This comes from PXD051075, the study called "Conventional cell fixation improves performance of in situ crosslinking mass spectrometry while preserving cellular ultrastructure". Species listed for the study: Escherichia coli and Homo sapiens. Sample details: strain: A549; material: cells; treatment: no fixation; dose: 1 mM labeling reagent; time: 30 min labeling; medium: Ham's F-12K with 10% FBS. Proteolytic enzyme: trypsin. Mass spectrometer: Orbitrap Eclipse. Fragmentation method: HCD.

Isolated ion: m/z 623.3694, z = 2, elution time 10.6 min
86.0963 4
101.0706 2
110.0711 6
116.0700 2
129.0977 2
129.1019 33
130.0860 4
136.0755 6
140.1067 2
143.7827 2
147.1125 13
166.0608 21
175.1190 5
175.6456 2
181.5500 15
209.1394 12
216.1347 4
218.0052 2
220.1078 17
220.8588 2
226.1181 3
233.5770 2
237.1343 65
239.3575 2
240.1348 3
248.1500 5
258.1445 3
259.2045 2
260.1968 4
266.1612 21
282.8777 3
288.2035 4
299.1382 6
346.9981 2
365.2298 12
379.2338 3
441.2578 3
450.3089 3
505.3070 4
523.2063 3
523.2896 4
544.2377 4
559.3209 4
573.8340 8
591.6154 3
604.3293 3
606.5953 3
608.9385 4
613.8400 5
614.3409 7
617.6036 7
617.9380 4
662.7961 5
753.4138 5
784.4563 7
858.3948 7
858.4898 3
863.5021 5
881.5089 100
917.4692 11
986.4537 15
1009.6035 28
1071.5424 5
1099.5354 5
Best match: VHKPPK[+56.0262]VQEK, more likely than not, 80%
Peaks accounted for: {"y1": 147.1125, "y6": 784.4563, "y7": 881.5089, "y7 2+": 441.2578, "y8": 1009.6035, "y8 2+": 505.3070, "y9 2+": 573.8340, "b2": 237.1343, "b3": 365.2298, "y1-H2O": 129.1019, "y1-NH3": 130.0860, "y2-H2O": 258.1445, "y7-H2O": 863.5021, "a2": 209.1394, "int HK": 266.1612, "int PPK[+56.0262]": 379.2338, "immonium Q": 101.0706, "immonium H": 110.0711}